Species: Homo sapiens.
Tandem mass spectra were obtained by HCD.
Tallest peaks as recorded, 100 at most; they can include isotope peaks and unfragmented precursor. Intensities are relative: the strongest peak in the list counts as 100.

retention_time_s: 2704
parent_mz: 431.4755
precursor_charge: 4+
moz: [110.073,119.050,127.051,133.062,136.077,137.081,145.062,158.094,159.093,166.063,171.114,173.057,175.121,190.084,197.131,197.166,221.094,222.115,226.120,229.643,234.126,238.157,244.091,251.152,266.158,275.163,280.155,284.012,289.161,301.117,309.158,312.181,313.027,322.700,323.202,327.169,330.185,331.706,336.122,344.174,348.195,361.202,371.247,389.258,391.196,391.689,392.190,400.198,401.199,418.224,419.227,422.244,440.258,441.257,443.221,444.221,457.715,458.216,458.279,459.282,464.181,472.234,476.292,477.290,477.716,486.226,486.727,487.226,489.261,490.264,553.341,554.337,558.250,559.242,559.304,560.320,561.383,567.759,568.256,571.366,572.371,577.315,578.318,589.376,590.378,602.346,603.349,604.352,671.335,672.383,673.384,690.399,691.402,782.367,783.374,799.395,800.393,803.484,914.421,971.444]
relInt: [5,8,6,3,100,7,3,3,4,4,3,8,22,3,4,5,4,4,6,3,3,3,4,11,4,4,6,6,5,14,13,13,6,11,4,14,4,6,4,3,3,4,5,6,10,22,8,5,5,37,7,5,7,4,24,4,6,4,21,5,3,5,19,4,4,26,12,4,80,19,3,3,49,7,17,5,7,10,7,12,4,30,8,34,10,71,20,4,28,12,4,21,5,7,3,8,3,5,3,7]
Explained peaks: y_1 +R 175.121, y_2 +H 312.181, y_3 +M 443.221, y_3^2 222.115, y_4 +D 558.250, y_5 +I 671.335, y_6 +Q 799.395, y_6^2 400.198, y_7 +D 914.421, y_7^2 457.715, y_8 +G 971.444, y_8^2 486.226, y_9^2 +Y 567.759, b_3 +KFL 389.258, b_4 +S 476.292, b_5 +L 589.376, y_1-NH3 158.094, y_5-H2O^2 327.169, y_6-NH3 782.367, y_6-H2O^2 391.196, y_6-NH3^2 391.689, y_8-NH3^2 477.716, y_9-NH3^2 559.242, b_3-H2O 371.247, b_4-H2O 458.279, b_4-H2O^2 229.643, b_5-H2O 571.366, a_5 561.383, int. GD-CO 145.062, int. GD 173.057, int. YG 221.094, int. GDQ 301.117, int. FLS-H2O 330.185, int. YGD 336.122, int. FLS 348.195, int. YGDQ 464.181, immonium H 110.073, immonium Y 136.077, immonium Y isotope 137.081, y_6-NH3^2 isotope 392.190, y_3 isotope 444.221, y_7^2 isotope 458.216, b_4-H2O isotope 459.282, y_8^2 isotope 486.727, y_8^2 2nd isotope 487.226, y_9^2 isotope 568.256, b_5-H2O isotope 572.371, b_5 isotope 590.378, y_6-NH3 isotope 783.374, y_6 isotope 800.393
Top candidate: KFLSLYGDQIDMHR 99%
Modifications: none
From protein: Isochorismatase domain-containing protein 1 (ISOC1, Q96CN7)
Taxon: Homo sapiens
Measured neutral mass: 1721.873 Da